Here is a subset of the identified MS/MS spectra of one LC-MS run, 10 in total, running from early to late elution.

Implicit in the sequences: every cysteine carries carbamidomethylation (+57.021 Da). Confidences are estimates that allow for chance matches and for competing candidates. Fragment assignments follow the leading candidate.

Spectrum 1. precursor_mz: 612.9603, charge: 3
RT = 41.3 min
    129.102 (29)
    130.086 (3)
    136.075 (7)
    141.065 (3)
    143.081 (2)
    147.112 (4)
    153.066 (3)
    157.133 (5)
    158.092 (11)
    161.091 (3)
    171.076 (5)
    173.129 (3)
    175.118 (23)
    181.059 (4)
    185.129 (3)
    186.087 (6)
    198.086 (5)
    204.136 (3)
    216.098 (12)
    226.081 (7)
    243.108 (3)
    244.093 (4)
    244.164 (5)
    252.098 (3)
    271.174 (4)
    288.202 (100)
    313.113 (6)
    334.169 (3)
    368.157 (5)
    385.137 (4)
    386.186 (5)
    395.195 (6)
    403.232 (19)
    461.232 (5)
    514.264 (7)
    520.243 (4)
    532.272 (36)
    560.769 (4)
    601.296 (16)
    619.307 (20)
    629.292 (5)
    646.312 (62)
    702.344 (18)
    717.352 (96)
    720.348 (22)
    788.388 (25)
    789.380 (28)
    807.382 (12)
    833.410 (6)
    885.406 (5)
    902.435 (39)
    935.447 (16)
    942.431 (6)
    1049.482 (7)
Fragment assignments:
y1 +R: 175.118
y2 +L: 288.202
y3 +D: 403.232
y5 +NE: 646.312
y6 +A: 717.352
y7 +A: 788.388
y8 +N: 902.435
b5: 461.232
b6 +A: 532.272
b7 +S: 619.307
b8 +T: 720.348
b9 +S: 807.382
b10 +Q: 935.447
b11 +N: 1049.482
b12++ +A: 560.769
y1-NH3: 158.092
y2-NH3: 271.174
y5-NH3: 629.292
y7-NH3++: 386.186
y8-NH3: 885.406
b6-H2O: 514.264
b7-H2O: 601.296
b8-H2O: 702.344
b9-H2O: 789.380
b9-H2O++: 395.195
int(AA): 143.081
int(NA): 186.087
int(SQ-H2O): 198.086
int(SQ): 216.098
int(NE-H2O): 226.081
int(QN): 243.108
int(NE): 244.093
Assignment: KGSTSASTSQNAANEDLR
Confidence in the match: 0.99
Runners-up: none
Formula: C71H121N25O32

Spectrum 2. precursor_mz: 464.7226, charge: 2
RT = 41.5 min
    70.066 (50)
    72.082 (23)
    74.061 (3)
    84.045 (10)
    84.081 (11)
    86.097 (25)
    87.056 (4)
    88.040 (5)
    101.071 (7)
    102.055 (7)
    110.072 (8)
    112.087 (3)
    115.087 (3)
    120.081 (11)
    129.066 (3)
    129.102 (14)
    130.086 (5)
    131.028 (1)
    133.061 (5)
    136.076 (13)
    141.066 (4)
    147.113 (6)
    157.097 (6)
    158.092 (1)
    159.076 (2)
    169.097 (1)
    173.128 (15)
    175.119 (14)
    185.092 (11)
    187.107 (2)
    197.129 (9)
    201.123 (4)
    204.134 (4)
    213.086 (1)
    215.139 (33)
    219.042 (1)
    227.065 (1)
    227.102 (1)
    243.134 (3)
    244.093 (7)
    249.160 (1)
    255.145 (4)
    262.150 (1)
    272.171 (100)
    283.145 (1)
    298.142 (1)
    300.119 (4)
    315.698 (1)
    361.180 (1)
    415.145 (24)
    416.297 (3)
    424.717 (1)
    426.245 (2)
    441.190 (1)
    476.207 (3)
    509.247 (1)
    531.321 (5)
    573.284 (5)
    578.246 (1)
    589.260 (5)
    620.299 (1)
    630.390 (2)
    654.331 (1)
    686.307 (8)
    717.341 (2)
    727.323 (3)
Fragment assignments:
y1 +R: 175.119
y2 +P: 272.171
y5 +SDD: 589.260
y6 +P: 686.307
b2 +EL: 243.134
y1-NH3: 158.092
y2-NH3: 255.145
a1: 102.055
a2: 215.139
int(PS-CO): 157.097
int(PS): 185.092
int(DP): 213.086
int(PSD): 300.119
int(PSDD): 415.145
imm(P): 70.066
imm(E-H2O): 84.045
imm(L/I): 86.097
imm(D): 88.040
imm(R-NH3): 112.087
Assignment: ELPSDDPR
Confidence in the match: 0.95
Runners-up: none
Formula: C38H61N11O16

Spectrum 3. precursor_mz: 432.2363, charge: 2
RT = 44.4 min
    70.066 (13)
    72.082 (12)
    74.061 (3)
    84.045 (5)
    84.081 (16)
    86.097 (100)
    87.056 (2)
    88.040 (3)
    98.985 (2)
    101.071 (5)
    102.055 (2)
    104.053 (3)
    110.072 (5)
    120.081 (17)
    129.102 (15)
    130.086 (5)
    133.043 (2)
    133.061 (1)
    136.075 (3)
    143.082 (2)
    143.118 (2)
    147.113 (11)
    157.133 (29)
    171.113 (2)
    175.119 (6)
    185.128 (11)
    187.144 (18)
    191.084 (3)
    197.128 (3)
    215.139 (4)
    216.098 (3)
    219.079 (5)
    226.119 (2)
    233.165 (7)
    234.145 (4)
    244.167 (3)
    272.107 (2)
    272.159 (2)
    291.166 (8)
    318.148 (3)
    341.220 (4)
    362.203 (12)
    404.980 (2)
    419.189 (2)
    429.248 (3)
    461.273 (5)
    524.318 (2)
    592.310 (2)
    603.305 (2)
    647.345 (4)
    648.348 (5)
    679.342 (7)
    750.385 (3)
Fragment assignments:
y1 +K: 147.113
y2 +S: 234.145
y3 +G: 291.166
y4 +A: 362.203
y5 +V: 461.273
y6 +M: 592.310
y7 +S: 679.342
y8 +A: 750.385
b2 +LA: 185.128
b3 +S: 272.159
y1-H2O: 129.102
y1-NH3: 130.086
a2: 157.133
a3: 244.167
int(VA-CO): 143.118
int(VA): 171.113
int(SM-CO): 191.084
int(AGS): 216.098
int(SM): 219.079
int(SMV): 318.148
imm(V): 72.082
imm(K-NH3): 84.081
imm(L/I): 86.097
imm(M): 104.053
Assignment: LASMVAGSK
Confidence in the match: 0.99
Runners-up: none
Formula: C36H66N10O12S

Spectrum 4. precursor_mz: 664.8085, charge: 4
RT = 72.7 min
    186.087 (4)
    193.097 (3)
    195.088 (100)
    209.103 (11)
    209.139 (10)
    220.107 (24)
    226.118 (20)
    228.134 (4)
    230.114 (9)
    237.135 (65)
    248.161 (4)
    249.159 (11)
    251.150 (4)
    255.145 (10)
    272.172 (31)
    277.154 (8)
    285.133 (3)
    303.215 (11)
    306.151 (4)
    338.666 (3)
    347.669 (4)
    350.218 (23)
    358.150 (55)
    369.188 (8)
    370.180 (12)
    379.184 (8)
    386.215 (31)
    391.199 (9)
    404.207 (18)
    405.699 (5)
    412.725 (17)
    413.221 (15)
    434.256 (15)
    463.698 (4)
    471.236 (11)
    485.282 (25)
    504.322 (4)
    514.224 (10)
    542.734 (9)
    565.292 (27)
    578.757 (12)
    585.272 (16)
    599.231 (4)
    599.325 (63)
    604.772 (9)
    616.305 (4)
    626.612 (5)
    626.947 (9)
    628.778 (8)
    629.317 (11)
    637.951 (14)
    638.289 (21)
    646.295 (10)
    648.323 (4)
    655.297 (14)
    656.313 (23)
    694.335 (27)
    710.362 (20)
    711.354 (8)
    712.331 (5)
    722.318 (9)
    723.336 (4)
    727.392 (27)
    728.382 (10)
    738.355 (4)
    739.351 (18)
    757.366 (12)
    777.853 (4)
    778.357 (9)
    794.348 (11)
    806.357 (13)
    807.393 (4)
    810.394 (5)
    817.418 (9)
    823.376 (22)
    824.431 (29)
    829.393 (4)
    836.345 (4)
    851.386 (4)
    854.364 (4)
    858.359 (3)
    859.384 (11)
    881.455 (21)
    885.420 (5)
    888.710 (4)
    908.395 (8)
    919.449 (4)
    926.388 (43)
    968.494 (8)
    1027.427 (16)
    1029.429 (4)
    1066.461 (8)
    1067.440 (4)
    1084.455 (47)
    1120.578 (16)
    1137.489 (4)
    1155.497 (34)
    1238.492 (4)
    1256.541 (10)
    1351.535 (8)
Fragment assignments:
y2 +PR: 272.172
y3 +N: 386.215
y4 +V: 485.282
y5 +N: 599.325
y6 +Q: 727.392
y7 +P: 824.431
y7++: 412.725
y8 +G: 881.455
y9 +S: 968.494
b2 +VH: 237.135
b3 +L: 350.218
b11++: 604.772
b12++ +T: 655.297
b14++ +YD: 794.348
b19++: 1029.429
y2-NH3: 255.145
y3-NH3: 369.188
y6-NH3: 710.362
y7-NH3++: 404.207
b12-H2O++: 646.295
a2: 209.139
Assignment: VHLSGEEGHFDTYDTSGPQNVNPR
Confidence in the match: 0.99
Runners-up: none
Formula: C113H166N34O41

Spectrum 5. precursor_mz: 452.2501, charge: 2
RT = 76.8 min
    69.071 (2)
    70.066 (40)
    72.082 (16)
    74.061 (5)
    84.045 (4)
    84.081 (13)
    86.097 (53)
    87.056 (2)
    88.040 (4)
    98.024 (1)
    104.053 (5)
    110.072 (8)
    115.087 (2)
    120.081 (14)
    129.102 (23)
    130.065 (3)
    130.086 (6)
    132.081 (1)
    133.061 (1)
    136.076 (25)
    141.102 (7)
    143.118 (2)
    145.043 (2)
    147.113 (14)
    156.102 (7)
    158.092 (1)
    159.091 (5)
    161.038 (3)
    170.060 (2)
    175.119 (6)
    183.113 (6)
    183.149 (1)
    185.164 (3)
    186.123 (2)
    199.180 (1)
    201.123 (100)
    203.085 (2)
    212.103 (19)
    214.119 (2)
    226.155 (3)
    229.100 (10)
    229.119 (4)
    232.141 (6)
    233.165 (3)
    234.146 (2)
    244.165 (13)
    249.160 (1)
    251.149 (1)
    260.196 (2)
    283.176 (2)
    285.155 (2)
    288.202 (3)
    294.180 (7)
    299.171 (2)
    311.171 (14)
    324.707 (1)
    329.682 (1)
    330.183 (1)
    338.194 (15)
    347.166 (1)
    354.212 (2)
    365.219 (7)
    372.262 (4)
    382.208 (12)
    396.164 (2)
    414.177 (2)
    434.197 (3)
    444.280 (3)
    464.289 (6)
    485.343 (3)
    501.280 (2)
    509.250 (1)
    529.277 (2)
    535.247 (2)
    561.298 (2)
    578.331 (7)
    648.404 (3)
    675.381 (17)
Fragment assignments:
y1 +K: 147.113
y2 +F: 294.180
y3 +A: 365.219
y4 +V: 464.289
y5 +N: 578.331
y6 +P: 675.381
y6++: 338.194
b2 +DI: 229.119
y1-H2O: 129.102
y1-NH3: 130.086
y5-NH3: 561.298
y6-NH3++: 329.682
a1: 88.040
a2: 201.123
int(NV-CO): 186.123
int(PN): 212.103
int(NV): 214.119
int(NVA): 285.155
int(PNV): 311.171
int(PNVA): 382.208
int(PNVAF): 529.277
imm(P): 70.066
imm(V): 72.082
imm(K-NH3): 84.081
imm(L/I): 86.097
imm(N): 87.056
imm(F): 120.081
Assignment: DIPNVAFK
Confidence in the match: 0.99
Runners-up: none
Formula: C42H66N10O12
Likely interfering peptide: EFHIYMTSDGR, charge 3, m/z 452.54; its peaks: y1 175.119, y2 232.141, y3 347.166, b3 414.177, y4 434.197, y5 535.247

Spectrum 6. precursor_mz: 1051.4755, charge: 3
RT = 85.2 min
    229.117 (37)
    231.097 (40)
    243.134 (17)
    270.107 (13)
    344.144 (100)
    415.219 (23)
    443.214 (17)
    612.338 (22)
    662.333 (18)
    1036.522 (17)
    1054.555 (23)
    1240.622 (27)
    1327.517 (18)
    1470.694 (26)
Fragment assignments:
y12: 1327.517
b2 +VE: 229.117
b3 +D: 344.144
b4 +V: 443.214
b10: 1054.555
b12 +GE: 1240.622
b14 +TE: 1470.694
b10-H2O: 1036.522
b13-H2O++: 662.333
a4: 415.219
int(ET): 231.097
int(EI): 243.134
Assignment: VEDVKPADTVGETEIELDTDNKSDDTETS
Confidence in the match: 0.90
Runners-up: none
Formula: C128H206N32O60

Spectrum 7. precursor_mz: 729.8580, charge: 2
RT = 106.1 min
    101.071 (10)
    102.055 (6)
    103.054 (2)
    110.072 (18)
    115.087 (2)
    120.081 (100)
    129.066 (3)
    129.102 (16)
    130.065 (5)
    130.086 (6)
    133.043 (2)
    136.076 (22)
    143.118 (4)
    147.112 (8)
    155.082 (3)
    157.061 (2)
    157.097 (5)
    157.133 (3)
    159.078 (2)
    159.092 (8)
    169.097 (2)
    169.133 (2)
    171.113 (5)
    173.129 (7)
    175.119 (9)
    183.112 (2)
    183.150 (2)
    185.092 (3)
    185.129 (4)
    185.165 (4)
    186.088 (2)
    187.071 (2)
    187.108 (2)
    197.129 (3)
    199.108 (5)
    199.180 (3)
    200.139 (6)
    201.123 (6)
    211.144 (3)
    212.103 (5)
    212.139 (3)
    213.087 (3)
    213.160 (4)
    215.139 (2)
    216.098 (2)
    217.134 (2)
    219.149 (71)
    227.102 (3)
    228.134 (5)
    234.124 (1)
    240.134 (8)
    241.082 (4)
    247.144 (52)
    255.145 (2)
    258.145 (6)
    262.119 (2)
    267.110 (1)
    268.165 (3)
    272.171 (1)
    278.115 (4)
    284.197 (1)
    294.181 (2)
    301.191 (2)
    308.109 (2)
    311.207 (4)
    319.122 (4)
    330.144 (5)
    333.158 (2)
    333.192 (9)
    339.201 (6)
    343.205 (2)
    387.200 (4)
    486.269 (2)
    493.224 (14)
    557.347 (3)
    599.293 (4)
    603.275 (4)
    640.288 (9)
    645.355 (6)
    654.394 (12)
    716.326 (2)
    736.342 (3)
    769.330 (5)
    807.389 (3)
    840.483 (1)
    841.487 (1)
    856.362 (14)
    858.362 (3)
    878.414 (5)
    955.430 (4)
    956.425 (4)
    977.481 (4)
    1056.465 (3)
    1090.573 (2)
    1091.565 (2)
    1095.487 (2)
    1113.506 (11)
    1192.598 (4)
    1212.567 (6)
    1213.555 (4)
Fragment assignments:
y1 +K: 147.112
y2 +W: 333.192
y3 +C: 493.224
y4 +F: 640.288
y5 +E: 769.330
y6 +S: 856.362
y7 +V: 955.430
y9 +GT: 1113.506
y10 +V: 1212.567
b2 +VF: 247.144
y1-H2O: 129.102
y1-NH3: 130.086
y9-H2O: 1095.487
b5-H2O: 486.269
a2: 219.149
int(VG): 157.097
int(VS-H2O): 169.097
int(TV-CO): 173.129
int(TV-H2O): 183.112
int(VS): 187.108
int(TV): 201.123
int(VGT-H2O): 240.134
int(VGT): 258.145
imm(E): 102.055
imm(F): 120.081
imm(C(cam)): 133.043
imm(W): 159.092
y7 M+1: 956.425
Assignment: VFVGTVSEFCWK
Confidence in the match: 0.99
Runners-up: none
Formula: C69H99N15O18S

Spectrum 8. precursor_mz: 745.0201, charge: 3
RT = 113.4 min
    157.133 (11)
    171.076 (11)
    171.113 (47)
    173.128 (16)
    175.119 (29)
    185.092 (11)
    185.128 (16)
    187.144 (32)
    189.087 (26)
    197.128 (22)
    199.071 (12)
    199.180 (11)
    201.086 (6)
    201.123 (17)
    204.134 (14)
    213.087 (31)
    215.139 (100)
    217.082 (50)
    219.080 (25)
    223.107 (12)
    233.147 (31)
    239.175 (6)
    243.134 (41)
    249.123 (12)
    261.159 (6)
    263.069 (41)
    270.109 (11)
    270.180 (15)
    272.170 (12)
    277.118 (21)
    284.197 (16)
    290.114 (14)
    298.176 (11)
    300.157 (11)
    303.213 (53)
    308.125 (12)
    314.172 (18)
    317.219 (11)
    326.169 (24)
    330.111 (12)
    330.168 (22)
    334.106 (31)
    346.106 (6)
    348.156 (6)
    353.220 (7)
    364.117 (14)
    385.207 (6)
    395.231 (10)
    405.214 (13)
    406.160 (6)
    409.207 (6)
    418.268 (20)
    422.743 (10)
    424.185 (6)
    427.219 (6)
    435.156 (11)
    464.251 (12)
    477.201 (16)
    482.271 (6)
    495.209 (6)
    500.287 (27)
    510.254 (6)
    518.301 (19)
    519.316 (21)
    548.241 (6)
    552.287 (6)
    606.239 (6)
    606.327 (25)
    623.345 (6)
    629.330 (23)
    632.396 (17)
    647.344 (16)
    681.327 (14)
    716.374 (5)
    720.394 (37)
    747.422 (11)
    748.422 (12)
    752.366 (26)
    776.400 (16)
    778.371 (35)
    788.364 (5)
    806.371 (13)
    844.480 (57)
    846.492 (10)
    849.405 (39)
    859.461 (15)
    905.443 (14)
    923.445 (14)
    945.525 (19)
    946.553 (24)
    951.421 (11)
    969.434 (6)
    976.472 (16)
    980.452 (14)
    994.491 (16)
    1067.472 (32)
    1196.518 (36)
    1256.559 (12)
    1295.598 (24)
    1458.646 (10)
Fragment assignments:
y1 +R: 175.119
y2 +K: 303.213
y5 +TSD: 606.327
y7 +GD: 778.371
y8 +A: 849.405
y9 +M: 980.452
y10 +S: 1067.472
y11 +E: 1196.518
y12 +V: 1295.598
y13 +Y: 1458.646
b2 +VA: 171.113
b3 +L: 284.197
b4-H2O: 395.231
int(GSY-H2O): 290.114
int(GSY): 308.125
int(ALE): 314.172
int(EAF): 348.156
int(ALEA): 385.207
Assignment: VALEAFGSYVESMAGDTSDKR
Confidence in the match: 0.99
Runners-up: none
Formula: C95H149N25O35S
Likely interfering peptide: LSYGGAQEYFGITPDITTLGK, charge 3, m/z 744.38; its peaks: b2 201.123, y2 204.134, y3 317.219, y4 418.268, y5 519.316, y6 632.396, y7 747.422, b8 806.371, y8 844.480, y9 945.525, b9 969.434

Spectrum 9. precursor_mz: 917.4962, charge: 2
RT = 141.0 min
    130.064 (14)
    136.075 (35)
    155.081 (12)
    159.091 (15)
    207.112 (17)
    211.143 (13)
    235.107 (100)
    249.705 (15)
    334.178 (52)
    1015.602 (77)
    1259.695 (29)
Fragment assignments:
y8: 1015.602
y10 +DE: 1259.695
b2 +YA: 235.107
b3 +V: 334.178
a2: 207.112
int(PL): 211.143
imm(Y): 136.075
imm(W): 159.091
Assignment: YAVIQDEPLWIIFAR
Confidence in the match: 0.90
Runners-up: none
Formula: C89H132N20O22

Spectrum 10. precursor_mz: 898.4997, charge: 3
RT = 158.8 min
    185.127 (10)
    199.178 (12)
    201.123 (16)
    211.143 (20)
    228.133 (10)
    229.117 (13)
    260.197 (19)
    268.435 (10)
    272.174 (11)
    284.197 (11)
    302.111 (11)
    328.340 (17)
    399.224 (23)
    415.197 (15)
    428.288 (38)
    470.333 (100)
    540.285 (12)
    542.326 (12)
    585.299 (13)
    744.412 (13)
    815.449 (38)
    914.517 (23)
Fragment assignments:
y2 +LK: 260.197
y4 +PI: 470.333
y7 +ETD: 815.449
y8 +V: 914.517
b3 +GLL: 284.197
b4 +D: 399.224
b5 +W: 585.299
int(LD-CO): 201.123
int(PI): 211.143
int(IGG): 228.133
int(LD): 229.117
int(DW): 302.111
int(LDW): 415.197
Assignment: GLLDWIIGGLQKEDQLVETDPILK
Confidence in the match: 0.90
Runners-up: none
Formula: C123H201N29O38

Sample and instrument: organism=Glycine max. The sample: material: leaf; setting: growth chamber, vermiculite; time: 28 days after planting. The digestion used trypsin. Run on Q Exactive HF.